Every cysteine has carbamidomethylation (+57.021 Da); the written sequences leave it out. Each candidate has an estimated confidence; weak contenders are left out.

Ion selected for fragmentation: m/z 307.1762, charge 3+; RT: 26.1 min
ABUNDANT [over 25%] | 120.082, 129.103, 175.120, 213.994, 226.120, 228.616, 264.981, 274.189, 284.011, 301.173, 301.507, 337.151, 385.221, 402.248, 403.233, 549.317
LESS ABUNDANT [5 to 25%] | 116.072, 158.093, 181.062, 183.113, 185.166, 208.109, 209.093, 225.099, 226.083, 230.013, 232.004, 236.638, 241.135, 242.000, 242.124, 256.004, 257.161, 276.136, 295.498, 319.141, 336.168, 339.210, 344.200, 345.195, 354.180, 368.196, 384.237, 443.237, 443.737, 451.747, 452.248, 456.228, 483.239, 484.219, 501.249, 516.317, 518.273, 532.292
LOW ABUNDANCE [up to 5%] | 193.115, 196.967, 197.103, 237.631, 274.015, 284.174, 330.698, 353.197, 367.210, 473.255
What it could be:
1. QNKFQVR | very strong, 99%
Molecular formula: C40H66N14O11; Monoisotopic mass: 918.5035 Da; From protein: Serpin B11 (SERPINB11, Q96P15); Location: 189-195; Species: Homo sapiens; Order taken from the database: Q1-N2
Assignments: immonium F at 120.082, y1-NH3 at 158.093, y1 at 175.120, y3-NH3 2+ at 193.115, b2-H2O at 225.099, b2-NH3 at 226.083, y2-NH3 at 257.161, y2 at 274.189, int FQ at 276.136, precursor-H2O 3+ at 301.173, y5-NH3 2+ at 330.698, y5 2+ at 339.210, b3-H2O at 353.197, b3-NH3 at 354.180, y3-H2O at 384.237, y3-NH3 at 385.221, y3 at 402.248, b4-NH3 at 501.249, b4 at 518.273, y4-NH3 at 532.292, y4 at 549.317

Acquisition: The sample was prepared from Homo sapiens. MS/MS fragmentation: HCD.